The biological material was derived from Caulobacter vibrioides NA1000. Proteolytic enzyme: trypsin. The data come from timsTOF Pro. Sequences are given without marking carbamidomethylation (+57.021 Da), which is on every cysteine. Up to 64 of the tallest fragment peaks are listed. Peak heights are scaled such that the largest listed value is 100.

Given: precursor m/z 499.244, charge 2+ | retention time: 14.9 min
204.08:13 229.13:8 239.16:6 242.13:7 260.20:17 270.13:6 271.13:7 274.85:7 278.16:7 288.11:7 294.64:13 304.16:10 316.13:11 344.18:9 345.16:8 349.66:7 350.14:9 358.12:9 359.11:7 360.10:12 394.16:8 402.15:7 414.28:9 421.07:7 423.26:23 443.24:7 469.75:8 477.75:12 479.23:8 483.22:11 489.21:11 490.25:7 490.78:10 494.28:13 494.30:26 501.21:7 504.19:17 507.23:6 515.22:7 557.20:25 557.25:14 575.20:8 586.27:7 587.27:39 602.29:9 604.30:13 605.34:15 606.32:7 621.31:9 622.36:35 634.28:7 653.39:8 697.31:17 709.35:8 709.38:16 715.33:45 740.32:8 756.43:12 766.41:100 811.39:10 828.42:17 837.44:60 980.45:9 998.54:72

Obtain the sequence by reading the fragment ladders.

Precursor at m/z 499.244 and 2+, hence neutral mass 996.473 Da.

y-ion series, C-terminus onward, starting at 19.018 (water plus a proton):
y2 260.20: +241.18 = maybe K + L/I; order not shown
y3 423.26: +163.06 = Y
y4 494.30: +71.04 = A
y5 622.36: +128.06 = Q
y6 709.38: +87.02 = S
y7 766.41: +57.03 = G
y8 837.44: +71.03 = A
From the final y ion to the whole peptide (MH+): 160.04 = C(+57.02)

Result: CAGSQAY(241.18 Da), incomplete where a mass is shown.

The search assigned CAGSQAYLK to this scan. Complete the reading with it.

The gap of 241.18 is LK, calculated 241.179.
Peptide mass: 996.470 Da (calculated).

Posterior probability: 0.99
Annotation: 766.41 (y7) | 837.44 (y8) | 622.36 (y5) | 494.30 (y4) | 557.20 (b6-H2O) | 423.26 (y3) | 504.19 (b5) | 260.20 (y2) | 709.38 (y6) | 204.08 (a2) | 358.12 (b4-H2O)